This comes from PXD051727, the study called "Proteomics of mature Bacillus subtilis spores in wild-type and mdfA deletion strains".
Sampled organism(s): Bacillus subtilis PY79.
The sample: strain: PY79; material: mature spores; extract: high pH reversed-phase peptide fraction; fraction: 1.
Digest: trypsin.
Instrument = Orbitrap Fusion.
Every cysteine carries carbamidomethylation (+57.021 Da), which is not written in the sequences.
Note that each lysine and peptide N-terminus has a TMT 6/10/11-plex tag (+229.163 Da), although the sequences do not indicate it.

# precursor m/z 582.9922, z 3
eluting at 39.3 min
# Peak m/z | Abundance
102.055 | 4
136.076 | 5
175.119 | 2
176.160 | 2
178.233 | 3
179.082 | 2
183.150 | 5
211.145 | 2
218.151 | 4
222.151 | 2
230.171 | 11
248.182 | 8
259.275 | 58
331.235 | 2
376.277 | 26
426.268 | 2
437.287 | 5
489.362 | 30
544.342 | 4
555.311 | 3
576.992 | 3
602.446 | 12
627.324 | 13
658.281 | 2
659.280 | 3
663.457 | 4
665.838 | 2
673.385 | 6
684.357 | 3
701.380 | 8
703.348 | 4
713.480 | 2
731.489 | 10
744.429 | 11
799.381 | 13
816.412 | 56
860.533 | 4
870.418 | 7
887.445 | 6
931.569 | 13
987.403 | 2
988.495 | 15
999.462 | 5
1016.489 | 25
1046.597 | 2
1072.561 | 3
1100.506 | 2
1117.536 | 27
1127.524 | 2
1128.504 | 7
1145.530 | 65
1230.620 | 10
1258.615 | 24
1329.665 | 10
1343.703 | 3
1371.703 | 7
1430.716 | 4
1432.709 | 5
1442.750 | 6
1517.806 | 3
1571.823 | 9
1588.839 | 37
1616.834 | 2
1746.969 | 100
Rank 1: GREEDAEEIIK, 99%
Mods: only the fixed ones
Error: -1.0 ppm
Intensity explained: 70%
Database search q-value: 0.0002
Species: Bacillus subtilis
Observed mass: 1745.955 Da
Residues the ladder does not order: G1-R2
Peak identities:
Imm-E 102.055
b2^2 222.151
cleaved tag 230.171
y1 376.277
b2-NH3 426.268
y2 489.362
a3 544.342
b3-NH3 555.311
precursor-H2O^3 576.992
y3 602.446
a4 673.385
b4-NH3 684.357
b4 701.380
y4-H2O 713.480
y4 731.489
b5-NH3 799.381
b5 816.412
y5 860.533
b6-NH3 870.418
b6 887.445
y6 931.569
a7 988.495
b7-NH3 999.462
b7 1016.489
y7 1046.597
a8 1117.536
b8-H2O 1127.524
b8-NH3 1128.504
b8 1145.530
a9 1230.620
b9 1258.615
a10 1343.703
b10 1371.703
precursor 1746.969